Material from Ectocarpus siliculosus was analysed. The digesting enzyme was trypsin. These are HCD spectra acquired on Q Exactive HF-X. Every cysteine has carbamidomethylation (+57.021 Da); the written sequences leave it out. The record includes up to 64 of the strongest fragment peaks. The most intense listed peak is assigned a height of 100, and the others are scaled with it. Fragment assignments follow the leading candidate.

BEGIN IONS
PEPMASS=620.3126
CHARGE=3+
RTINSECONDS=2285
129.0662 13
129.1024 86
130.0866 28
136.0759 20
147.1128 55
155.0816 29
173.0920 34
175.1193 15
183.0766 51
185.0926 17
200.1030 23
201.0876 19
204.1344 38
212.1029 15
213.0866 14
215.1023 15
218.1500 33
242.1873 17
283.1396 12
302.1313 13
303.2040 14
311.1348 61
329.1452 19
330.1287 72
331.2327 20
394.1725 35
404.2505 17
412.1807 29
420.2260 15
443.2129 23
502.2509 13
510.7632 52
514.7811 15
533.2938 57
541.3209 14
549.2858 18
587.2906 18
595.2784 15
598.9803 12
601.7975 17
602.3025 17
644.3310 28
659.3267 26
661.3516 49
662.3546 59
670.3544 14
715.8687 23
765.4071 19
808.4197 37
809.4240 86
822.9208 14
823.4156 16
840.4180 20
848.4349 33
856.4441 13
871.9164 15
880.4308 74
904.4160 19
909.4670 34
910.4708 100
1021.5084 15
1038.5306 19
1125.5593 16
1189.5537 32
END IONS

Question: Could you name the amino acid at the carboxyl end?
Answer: K, lysine.

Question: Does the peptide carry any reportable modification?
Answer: Yes. Mods: deamidation on N2 and oxidation on M11.

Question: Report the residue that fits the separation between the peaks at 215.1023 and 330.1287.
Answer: A residue mass of 115.0269, that of aspartate (D), matches the observed gap of 115.0264.

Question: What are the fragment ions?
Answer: y1 147.1128; y2 204.1344; y3 303.2040; y4 404.2505; y6 670.3544; y8 904.4160; y9^2 502.2509; y11^2 595.2784; y12^2 659.3267; y13^2 715.8687; y14^2 765.4071; y15^2 822.9208; y16^2 880.4308; y16^3 587.2906; b2 215.1023; b3 330.1287; b8 856.4441; y1-H2O 129.1024; y1-NH3 130.0866; y8-CH4SO 840.4180; y11-CH4SO 1125.5593; y16-CH4SO^2 848.4349; y16-NH3^2 871.9164; a3 302.1313; p-CH4SO^3 598.9803; internal N[Deamidated]DVL 443.2129; y15^2 M+1 823.4156

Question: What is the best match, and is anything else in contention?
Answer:
1. VN[Deamidated]DVLKGEVSM[Oxidation]EHTVGK - 0.98